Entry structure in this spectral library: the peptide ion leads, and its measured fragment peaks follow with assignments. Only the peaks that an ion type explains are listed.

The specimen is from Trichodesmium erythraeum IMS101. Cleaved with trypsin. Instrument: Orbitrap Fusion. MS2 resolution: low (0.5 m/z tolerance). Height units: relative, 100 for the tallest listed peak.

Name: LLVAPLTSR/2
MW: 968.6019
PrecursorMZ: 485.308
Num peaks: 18
175.08 13 y1
199.17 54 a2
227.18 44 b2
287.16 15 y5(2+)
326.18 12 b3
346.16 5 y3-NH3
363.16 7 y3
556.24 9 y5-NH3
557.33 3 y5-NH3 iso1
573.27 83 y5
574.27 30 y5 iso1
626.36 4 y6-H2O
627.33 5 y6-NH3
644.28 50 y6
725.37 3 y7-H2O
743.40 100 y7
744.39 48 y7 iso1
856.47 9 y8
ID confidence: very strong, 99%

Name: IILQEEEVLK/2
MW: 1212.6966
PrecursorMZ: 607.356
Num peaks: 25
129.24 7 y1-H2O
147.25 8 y1
199.28 100 a2
227.26 46 b2
242.23 15 y2-H2O
260.30 13 y2
359.26 17 y3
470.28 9 y4-H2O
488.32 13 y4
597.25 6 b5
598.23 9 prec-H2O(2+)
617.32 17 y5
618.37 6 y5 iso1
728.34 22 y6-H2O
746.40 45 y6
747.37 15 y6 iso1
856.41 10 y7-H2O
857.40 29 y7-NH3
858.40 9 y7-NH3 iso1
874.44 30 y7
875.39 12 y7 iso1
987.45 73 y8
988.47 35 y8 iso1
1100.53 9 y9
1101.55 6 y9 iso1
ID confidence: very strong, 99%

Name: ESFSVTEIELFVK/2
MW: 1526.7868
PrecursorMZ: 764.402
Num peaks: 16
147.15 29 y1
199.08 33 b2-H2O
217.02 38 b2
246.21 32 y2
346.14 24 b3-H2O
393.23 44 y3
433.17 41 b4-H2O
506.27 47 y4
635.35 44 y5
748.42 38 y6
749.42 23 y6 iso1
877.44 29 y7
978.49 100 y8
979.46 37 y8 iso1
1077.63 18 y9
1164.59 26 y10
ID confidence: very strong, 99%

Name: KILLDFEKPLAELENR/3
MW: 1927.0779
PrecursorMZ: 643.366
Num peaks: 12
401.14 11 y3-NH3
514.26 11 y4-NH3
531.27 13 y4
660.30 13 y5
673.37 50 y11(2+)
731.34 43 y6
732.33 12 y6 iso1
843.91 9 y14(2+)
844.42 29 y7
941.47 100 y8
942.45 40 y8 iso1
1069.49 11 y9
ID confidence: very strong, 99%